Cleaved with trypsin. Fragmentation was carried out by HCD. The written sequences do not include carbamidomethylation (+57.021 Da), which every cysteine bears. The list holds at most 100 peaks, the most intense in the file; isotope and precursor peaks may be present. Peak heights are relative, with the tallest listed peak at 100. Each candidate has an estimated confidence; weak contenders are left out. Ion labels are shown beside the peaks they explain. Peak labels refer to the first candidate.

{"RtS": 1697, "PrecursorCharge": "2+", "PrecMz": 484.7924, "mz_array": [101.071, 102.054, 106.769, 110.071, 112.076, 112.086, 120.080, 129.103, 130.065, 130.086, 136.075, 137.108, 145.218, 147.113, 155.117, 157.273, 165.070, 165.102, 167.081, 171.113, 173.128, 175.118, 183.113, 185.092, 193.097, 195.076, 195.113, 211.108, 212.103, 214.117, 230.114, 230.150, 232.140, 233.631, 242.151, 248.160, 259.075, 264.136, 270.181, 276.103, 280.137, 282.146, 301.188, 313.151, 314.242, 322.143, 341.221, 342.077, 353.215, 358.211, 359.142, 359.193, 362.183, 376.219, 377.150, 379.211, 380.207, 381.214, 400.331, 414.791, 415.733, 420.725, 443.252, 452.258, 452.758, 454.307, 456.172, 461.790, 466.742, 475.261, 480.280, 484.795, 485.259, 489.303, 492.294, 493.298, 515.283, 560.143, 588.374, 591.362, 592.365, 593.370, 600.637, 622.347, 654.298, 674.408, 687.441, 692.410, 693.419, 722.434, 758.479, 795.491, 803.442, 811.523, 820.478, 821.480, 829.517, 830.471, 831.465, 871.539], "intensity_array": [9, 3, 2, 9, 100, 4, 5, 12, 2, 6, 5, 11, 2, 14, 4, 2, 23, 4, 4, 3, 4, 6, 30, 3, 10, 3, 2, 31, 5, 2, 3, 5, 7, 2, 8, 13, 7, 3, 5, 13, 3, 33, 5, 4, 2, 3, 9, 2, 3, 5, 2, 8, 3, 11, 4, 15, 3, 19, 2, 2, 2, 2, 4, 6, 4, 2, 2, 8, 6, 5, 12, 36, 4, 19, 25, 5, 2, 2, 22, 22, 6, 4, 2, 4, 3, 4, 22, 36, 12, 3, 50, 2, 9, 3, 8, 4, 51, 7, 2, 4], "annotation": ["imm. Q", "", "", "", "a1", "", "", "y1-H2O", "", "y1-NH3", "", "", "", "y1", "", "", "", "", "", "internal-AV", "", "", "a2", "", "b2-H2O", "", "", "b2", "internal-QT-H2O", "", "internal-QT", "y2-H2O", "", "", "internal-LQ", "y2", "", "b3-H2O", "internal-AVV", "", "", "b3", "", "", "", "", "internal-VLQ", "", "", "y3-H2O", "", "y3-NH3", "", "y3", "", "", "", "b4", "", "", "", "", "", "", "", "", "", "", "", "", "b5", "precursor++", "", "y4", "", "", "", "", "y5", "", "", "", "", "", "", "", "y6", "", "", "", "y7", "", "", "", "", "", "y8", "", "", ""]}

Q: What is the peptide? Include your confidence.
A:
* [+42.0106]-PAAVVLQTK [secure, 99%]

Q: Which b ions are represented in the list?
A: b2, b3, b4 and b5.